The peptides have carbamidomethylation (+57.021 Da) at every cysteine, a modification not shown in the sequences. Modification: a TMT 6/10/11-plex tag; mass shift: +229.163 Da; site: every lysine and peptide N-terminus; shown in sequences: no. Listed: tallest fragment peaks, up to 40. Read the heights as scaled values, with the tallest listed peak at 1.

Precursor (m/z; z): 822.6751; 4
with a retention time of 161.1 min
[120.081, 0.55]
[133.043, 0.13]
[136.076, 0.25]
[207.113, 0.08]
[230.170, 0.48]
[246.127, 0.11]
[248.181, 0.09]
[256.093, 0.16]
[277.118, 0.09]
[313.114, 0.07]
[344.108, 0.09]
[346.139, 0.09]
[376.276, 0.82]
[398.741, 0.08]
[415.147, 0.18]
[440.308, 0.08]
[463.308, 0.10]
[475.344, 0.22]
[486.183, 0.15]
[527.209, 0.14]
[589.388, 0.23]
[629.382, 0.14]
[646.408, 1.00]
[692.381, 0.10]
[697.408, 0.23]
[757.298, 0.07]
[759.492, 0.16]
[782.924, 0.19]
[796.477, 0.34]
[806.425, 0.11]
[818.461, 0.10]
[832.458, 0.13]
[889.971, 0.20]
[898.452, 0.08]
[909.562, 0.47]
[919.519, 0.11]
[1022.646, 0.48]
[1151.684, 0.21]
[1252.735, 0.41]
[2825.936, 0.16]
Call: PIQEVLIEM(+15.99)TDGGVDYSFECIGNVK, probability 0.90
Mods: oxidation on M9
Chemical formula: C139[13C]8H233N31[15N]2O47S2
Calculated mass: 3286.6507 Da
Mass error: +6.3 ppm
Backbone bonds with an ion: 12 of 24
Species: Homo sapiens
Precursor neutral mass: 3286.671 Da
Peak labels:
120.081	imm(F)
133.043	imm(C(cam))
136.076	imm(Y)
230.170	whole tag
277.118	int. FE
376.276	y1
440.308	b2
475.344	y2
589.388	y3
629.382	y4-NH3
646.408	y4
697.408	b4
759.492	y5
796.477	b5
909.562	b6
919.519	y6
1022.646	b7
1151.684	b8

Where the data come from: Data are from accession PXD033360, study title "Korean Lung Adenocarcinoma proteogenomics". Biological source: Homo sapiens. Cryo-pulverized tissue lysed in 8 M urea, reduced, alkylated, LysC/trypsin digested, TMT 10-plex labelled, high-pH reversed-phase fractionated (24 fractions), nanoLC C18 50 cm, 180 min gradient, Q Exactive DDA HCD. The sample: material: lung tissue; clinical group: never-smoker lung adenocarcinoma without EGFR or ALK alteration; extract: tryptic peptides, high-pH reversed-phase fraction, global proteome; fraction: 10. The protease here was trypsin. MS2 spectra: HCD, acquired on Q Exactive.